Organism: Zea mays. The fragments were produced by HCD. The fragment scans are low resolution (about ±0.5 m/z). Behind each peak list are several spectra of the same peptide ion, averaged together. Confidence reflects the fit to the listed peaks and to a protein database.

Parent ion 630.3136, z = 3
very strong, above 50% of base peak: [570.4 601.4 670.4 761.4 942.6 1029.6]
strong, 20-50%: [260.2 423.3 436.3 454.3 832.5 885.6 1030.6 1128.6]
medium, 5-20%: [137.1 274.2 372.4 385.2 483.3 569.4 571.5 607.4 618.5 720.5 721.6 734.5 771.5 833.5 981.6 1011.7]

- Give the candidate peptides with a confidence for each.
  ERPAFC(cam)VSGDTVFYLK
Confidence: 99%

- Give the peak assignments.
  260.2 -> y_2; 372.4 -> b_6-H2O++; 423.3 -> y_3; 436.3 -> b_4-H2O; 454.3 -> b_4; 570.4 -> y_4; 571.5 -> y_4 M+1; 601.4 -> b_5; 761.4 -> b_6; 832.5 -> a_7; 885.6 -> y_7; 942.6 -> y_8; 1029.6 -> y_9; 1030.6 -> y_9 M+1; 1128.6 -> y_10

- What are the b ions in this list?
  b4, b5 and b6.

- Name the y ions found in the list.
  y2, y3, y4, y7, y8, y9 and y10.

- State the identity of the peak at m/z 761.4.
  What appears at m/z 761.4 is b_6, namely the first 6 residues (ERPAFC), charge 1+.